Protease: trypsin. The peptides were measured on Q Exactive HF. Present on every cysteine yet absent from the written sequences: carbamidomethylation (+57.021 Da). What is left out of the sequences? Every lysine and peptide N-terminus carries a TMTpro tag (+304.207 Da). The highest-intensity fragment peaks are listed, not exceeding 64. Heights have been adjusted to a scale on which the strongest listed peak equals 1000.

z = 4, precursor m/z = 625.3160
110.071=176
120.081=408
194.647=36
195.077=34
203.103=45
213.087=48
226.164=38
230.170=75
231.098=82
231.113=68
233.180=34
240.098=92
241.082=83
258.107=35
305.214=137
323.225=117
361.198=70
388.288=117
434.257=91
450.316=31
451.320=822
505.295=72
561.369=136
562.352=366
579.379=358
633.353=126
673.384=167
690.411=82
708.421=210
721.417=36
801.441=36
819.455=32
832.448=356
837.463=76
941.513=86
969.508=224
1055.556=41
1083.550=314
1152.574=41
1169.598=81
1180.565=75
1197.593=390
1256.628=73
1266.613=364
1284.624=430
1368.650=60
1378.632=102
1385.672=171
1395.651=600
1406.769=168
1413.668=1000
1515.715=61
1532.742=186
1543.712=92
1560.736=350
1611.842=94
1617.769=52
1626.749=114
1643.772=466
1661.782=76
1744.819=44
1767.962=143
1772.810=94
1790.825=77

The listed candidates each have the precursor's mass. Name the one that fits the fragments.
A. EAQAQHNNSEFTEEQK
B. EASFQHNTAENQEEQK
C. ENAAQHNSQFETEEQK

It's A: EAQAQHNNSEFTEEQK. Count of matched b and y ions: 17 for A, 9 for B and 10 for C.

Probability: 99%
Peaks accounted for: 1413.668 b10; 451.320 y1; 1395.651 b10-H2O; 1643.772 b12-H2O; 1284.624 b9; 120.081 immonium F; 1197.593 b8; 562.352 y2-NH3; 1266.613 b9-H2O; 579.379 y2; 832.448 b5; 1560.736 b11; 1083.550 b7; 969.508 b6; 708.421 y3; 1532.742 a11; 110.071 immonium H; 1385.672 a10; 305.214 tag ion; 561.369 y2-H2O; 633.353 b3; 1772.810 b13-H2O; 240.098 internal EQ-H2O; 1543.712 b11-NH3; 434.257 b1; 941.513 a6; 690.411 y3-H2O; 231.098 internal TE; 1169.598 a8; 1790.825 b13; 1661.782 b12; 837.463 y4; 1180.565 b8-NH3; 1256.628 a9; 505.295 b2; 213.087 internal TE-H2O; 203.103 internal TE-CO; 1055.556 a7; 226.164 y1++; 258.107 internal EQ; 819.455 y4-H2O